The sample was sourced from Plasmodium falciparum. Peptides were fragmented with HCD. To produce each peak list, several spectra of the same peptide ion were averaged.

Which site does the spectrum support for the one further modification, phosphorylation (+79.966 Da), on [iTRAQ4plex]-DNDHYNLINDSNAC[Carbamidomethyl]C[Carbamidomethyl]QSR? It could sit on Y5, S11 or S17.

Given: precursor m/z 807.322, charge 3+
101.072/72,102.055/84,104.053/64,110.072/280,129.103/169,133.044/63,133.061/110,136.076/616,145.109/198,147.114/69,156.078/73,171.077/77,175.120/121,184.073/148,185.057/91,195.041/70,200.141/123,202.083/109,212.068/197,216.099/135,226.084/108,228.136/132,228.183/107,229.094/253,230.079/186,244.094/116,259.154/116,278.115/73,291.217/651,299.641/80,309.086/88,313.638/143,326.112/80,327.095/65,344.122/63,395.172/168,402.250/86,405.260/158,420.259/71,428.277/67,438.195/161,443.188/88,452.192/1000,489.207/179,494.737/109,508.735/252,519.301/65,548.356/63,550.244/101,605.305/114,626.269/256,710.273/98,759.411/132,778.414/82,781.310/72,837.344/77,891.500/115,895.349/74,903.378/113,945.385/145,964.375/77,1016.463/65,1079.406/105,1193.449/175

The location is S11: [iTRAQ4plex]-DNDHYNLINDS[Phospho]NAC[Carbamidomethyl]C[Carbamidomethyl]QSR. For b5^2 at 395.172, b6^2 at 452.192 and b7^2 at 508.735, S11 gives a match and placement on Y5 gives none. The ion evidence from y4 at 550.244, y5 at 710.273 and y7 at 895.349 matches a modified S11 and not a modification on S17.

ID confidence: confident
Ion assignments: 452.19 = b6^2; 136.08 = imm(Y); 110.07 = imm(H); 626.27 = b4; 508.74 = b7^2; 145.11 = cleaved tag; 230.08 = internal-ND; 489.21 = b3; 1193.45 = y10-H3PO4; 395.17 = b5^2; 313.64 = b4^2; 216.10 = internal-QS; 228.14 = internal-NL; 200.14 = internal-NL-CO; 175.12 = y1; 903.38 = b6; 202.08 = internal-ND-CO; 1079.41 = y9-H3PO4; 550.24 = y4; 710.27 = y5; 443.19 = b6-H2O^2; 964.38 = y8-H3PO4; 895.35 = y7; 278.12 = internal-YN; 101.07 = imm(Q); 781.31 = y6; 1016.46 = b7; 133.04 = imm(C(cam))